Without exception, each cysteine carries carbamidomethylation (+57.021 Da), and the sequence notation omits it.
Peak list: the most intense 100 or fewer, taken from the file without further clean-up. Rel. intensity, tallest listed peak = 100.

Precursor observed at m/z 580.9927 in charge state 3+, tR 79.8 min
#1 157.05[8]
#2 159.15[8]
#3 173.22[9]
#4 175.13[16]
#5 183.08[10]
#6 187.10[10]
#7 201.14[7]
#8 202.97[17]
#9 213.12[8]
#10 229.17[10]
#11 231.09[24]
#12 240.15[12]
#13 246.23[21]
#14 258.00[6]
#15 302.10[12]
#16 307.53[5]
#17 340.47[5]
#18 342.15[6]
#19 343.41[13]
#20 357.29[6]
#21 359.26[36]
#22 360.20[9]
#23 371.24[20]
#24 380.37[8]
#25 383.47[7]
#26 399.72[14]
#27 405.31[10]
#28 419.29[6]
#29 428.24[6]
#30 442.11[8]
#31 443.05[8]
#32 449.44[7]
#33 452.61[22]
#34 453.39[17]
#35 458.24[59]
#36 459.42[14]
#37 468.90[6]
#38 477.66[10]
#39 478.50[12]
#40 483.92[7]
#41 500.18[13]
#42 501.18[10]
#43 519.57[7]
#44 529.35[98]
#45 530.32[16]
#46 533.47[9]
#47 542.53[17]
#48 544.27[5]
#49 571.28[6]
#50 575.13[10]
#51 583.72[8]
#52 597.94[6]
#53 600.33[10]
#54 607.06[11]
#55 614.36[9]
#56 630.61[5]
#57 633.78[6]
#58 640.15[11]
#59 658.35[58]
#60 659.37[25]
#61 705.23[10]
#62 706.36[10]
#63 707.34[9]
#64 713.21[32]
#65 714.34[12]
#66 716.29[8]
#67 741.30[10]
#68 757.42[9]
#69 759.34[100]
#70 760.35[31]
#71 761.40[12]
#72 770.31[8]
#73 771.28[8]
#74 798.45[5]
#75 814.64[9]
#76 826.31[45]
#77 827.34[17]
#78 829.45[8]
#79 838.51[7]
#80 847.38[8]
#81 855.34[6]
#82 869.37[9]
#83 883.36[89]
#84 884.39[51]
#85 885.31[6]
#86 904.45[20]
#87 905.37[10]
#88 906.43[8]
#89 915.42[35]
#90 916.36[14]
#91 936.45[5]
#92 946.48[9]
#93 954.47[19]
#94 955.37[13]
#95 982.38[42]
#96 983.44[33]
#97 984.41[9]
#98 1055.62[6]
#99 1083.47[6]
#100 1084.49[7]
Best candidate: LNDRDVLGVTEAVLAR
P(correct): 0.99
PTMs: none
Calculated monoisotopic mass: 1739.9530 Da
Precursor mass error: +1.9 ppm
Source protein: Coenzyme F420:L-glutamate ligase-like domain-containing protein (HMPREF0389_00472, D6GSB5)
Precursor neutral mass: 1739.956 Da
Ion assignments:
157.05 → y1-18
175.13 → y1
246.23 → y2
307.53 → b5(2+)
342.15 → y3-17
357.29 → b6(2+)
359.26 → y3
360.20 → y3 13C
380.37 → y7(2+)
442.11 → b8(2+)
458.24 → y4
459.42 → y4 13C
529.35 → y5
530.32 → y5 13C
542.53 → b10(2+)
575.13 → prec-18(3+)
607.06 → b11(2+)
614.36 → b5
658.35 → y6
659.37 → y6 13C
713.21 → b6
714.34 → b6 13C
741.30 → y7-18
757.42 → y14(2+)
759.34 → y7
760.35 → y7 13C
814.64 → y15(2+)
826.31 → b7
827.34 → b7 13C
883.36 → b8
884.39 → b8 13C
915.42 → y9
916.36 → y9 13C
982.38 → b9
983.44 → b9 13C
1083.47 → b10

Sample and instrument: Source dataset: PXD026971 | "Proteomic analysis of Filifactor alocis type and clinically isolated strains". Sample origin: Filifactor alocis. The sample was digested using trypsin. Note that the data were acquired on Orbitrap Fusion with HCD fragmentation. MS2 resolution: low (0.5 m/z tolerance).